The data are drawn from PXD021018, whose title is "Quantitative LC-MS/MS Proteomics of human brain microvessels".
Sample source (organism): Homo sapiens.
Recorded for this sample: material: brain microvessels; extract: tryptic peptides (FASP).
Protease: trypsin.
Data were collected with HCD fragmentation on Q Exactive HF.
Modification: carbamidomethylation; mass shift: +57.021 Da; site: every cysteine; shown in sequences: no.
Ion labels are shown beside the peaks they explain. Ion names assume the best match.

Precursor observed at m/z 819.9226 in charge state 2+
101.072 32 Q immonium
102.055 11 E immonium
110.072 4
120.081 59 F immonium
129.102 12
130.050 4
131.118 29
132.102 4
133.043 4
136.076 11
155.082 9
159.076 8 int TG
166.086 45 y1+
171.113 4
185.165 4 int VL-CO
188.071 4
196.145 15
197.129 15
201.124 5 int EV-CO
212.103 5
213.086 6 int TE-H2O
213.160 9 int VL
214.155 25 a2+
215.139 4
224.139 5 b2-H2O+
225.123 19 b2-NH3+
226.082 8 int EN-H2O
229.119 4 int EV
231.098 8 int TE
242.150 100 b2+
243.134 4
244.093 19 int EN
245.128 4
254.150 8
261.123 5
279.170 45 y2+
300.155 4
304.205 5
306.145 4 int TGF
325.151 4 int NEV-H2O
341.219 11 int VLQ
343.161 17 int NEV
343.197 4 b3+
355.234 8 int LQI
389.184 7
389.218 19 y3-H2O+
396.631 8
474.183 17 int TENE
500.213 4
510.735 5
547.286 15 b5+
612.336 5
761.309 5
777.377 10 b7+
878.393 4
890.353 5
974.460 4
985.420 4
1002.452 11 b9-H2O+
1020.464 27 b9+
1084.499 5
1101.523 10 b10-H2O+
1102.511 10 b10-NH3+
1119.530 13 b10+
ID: LQTGFTENEVLQIF 99%
Modifications: none
Formula: C75H115N17O24
Error: +0.3 ppm
Share of listed intensity explained: 74%
Bonds covered: 8 of 13
Source protein: AP2-associated protein kinase 1 (AAK1, Q2M2I8)
Location: 142-155
Observed mass: 1637.831 Da